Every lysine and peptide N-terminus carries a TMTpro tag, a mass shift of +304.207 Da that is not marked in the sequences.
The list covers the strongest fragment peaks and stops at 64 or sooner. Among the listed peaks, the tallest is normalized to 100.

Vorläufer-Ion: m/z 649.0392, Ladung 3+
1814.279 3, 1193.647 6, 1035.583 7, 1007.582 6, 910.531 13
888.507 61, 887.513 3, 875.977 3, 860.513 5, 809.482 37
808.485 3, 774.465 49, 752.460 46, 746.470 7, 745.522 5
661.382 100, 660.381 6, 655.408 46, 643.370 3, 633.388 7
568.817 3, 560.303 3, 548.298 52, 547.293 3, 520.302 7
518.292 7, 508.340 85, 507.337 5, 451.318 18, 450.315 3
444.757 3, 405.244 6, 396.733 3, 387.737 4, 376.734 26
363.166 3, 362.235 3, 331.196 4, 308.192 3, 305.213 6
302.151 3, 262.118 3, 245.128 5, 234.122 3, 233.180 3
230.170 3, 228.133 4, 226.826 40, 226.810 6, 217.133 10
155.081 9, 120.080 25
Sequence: GGELLNFTGPFGK [leaning, 70%] / GGELINFTGPFGK [doubtful, 30%]
Precursor neutral mass: 1944.096 Da
Peaks accounted for, assuming the first: 120.080 Imm-F, 155.081 GP internal, 217.133 PF-CO internal, 228.133 LN internal, 234.122 NF-CO internal, 245.128 PF internal, 262.118 NF internal, 302.151 GPF internal, 305.213 intact tag, 362.235 b1, 363.166 NFT internal, 376.734 y4²⁺, 396.733 y5-NH3²⁺, 405.244 y5²⁺, 451.318 y1, 508.340 y2, 520.302 a3, 548.298 b3, 633.388 a4, 655.408 y3, 661.382 b4, 746.470 a5, 752.460 y4, 774.465 b5, 809.482 y5, 860.513 a6, 888.507 b6, 910.531 y6, 1007.582 a7, 1035.583 b7, 1193.647 b9

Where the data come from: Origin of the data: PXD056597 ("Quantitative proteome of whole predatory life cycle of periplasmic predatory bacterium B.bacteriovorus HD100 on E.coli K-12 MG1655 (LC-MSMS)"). The sample analysed here came from Bdellovibrio bacteriovorus HD100. Sample conditions: strain: HD100 and K-12 MG1655; material: cell pellet; genotype: wild type; medium: Ca/HEPES buffer. Proteins were digested with trypsin. Recorded on Orbitrap Fusion Lumos.